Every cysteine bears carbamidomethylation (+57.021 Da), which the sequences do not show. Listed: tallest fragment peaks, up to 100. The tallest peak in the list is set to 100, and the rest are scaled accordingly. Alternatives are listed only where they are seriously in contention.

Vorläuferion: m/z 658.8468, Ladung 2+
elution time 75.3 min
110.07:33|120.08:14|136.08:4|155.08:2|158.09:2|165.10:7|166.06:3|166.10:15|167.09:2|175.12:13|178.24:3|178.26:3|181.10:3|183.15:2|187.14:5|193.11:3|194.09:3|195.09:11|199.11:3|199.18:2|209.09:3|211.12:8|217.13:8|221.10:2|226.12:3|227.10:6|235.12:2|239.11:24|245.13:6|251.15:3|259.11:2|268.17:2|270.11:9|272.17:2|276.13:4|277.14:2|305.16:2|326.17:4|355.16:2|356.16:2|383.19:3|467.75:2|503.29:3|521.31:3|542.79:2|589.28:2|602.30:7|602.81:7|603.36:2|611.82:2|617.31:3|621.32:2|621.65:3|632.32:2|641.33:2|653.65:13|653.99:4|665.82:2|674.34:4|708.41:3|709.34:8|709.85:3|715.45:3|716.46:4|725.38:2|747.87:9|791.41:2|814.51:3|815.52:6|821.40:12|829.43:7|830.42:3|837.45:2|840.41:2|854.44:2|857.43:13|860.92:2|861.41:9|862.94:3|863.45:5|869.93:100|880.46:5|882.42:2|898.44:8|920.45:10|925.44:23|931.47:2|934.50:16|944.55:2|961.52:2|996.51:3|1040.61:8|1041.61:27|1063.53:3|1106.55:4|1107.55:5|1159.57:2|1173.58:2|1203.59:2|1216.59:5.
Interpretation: LPGDPEGYLLSR (prob. 90%)
Modified residues: none | Chemical formula: C59H93N15O19 | Calculated monoisotopic mass: 1315.6772 Da | Explained intensity: 12% | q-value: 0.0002 | Neutral mass: 1315.679 Da
What each peak is: 136.08 imm(Y) | 158.09 y1-NH3 | 175.12 y1 | 183.15 a2 | 245.13 y2-NH3 | 268.17 b3 | 383.19 b4 | 467.75 y8^2 | 602.30 y11^2 | 708.41 y6 | 837.45 y7 | 934.50 y8 | 1106.55 y10 | 1107.55 y10 isotope | 1203.59 y11
Probable co-eluting peptide: VPAVYFNLGAAIPGAEPHPWHHPR, 4+, precursor 659.10. Ions: 272.17 y2 | 791.41 b7 | 829.43 y6 | 961.52 b9 | 1063.53 y8

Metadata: organism=Moorella thermoacetica ATCC 39073. Sample conditions: strain: ATCC 39073. Protease: trypsin. Instrument and fragmentation method: Orbitrap Fusion Lumos, HCD.